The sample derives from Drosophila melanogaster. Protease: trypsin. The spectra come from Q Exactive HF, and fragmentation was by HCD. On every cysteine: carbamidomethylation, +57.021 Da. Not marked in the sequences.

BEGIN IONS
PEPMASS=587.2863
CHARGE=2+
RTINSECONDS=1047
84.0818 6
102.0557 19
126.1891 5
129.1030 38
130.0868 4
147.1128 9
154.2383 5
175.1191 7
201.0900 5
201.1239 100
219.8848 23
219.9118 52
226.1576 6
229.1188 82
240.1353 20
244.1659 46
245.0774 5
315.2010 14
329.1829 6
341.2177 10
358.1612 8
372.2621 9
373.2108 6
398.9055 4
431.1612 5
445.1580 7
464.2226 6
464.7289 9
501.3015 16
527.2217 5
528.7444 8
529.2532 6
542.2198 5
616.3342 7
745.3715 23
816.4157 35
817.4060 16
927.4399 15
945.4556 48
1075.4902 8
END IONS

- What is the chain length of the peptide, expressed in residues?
  Residues: 10.

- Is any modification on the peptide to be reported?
  No modification to report.

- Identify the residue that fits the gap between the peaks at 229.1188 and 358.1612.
  The observed gap, 129.0424, agrees with the residue mass of glutamate (E), 129.0426.

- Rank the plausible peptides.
  VEEAEDEKPK, very strong, 99%

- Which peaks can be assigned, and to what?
  84.0818 (imm K-NH3), 102.0557 (imm E), 129.1030 (y1-H2O), 130.0868 (y1-NH3), 147.1128 (y1), 201.1239 (a2), 226.1576 (y2-H2O), 229.1188 (b2), 244.1659 (y2), 245.0774 (int ED), 358.1612 (b3), 372.2621 (y3), 445.1580 (int EAED), 464.2226 (y8-H2O++), 501.3015 (y4), 528.7444 (y9-H2O++), 616.3342 (y5), 745.3715 (y6), 816.4157 (y7), 927.4399 (y8-H2O), 945.4556 (y8)